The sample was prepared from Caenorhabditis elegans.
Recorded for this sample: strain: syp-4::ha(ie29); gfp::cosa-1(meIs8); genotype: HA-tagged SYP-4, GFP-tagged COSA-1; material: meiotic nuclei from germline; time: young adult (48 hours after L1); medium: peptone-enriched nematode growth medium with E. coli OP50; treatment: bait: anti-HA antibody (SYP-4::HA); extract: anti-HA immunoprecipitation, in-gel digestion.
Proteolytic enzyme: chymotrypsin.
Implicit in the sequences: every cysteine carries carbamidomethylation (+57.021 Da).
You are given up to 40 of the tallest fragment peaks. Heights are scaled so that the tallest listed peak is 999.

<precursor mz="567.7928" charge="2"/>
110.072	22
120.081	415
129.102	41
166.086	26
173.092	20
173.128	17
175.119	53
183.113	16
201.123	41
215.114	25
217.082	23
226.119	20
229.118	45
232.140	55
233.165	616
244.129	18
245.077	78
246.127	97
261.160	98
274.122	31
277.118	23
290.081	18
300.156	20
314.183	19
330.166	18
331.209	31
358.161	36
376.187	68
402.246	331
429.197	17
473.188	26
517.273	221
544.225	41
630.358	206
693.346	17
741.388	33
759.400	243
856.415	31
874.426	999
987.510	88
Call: FIDEIDAVGR (confident, 99%)
Chemical formula: C50H79N13O17 | Precursor error: -0.6 ppm | Matched intensity: 90% | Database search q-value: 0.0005 | Protein: AFG3-like protein spg-7 (spg-7, Q9N3T5) | Organism: Caenorhabditis elegans | Measured neutral mass: 1133.571 Da | Peptide ends: one end was not made by the enzyme
Fragment matches: [(120.081, "imm F"), (175.119, "y1"), (201.123, "int ID-CO"), (215.114, "y2-NH3"), (217.082, "int DE-CO"), (229.118, "int ID"), (232.140, "y2"), (233.165, "a2"), (245.077, "int DE"), (261.160, "b2"), (300.156, "int IDA"), (314.183, "y3-NH3"), (331.209, "y3"), (358.161, "int IDE"), (376.187, "b3"), (402.246, "y4"), (429.197, "int EIDA"), (473.188, "int DEID"), (517.273, "y5"), (630.358, "y6"), (741.388, "y7-H2O"), (759.400, "y7"), (856.415, "y8-H2O"), (874.426, "y8"), (987.510, "y9")]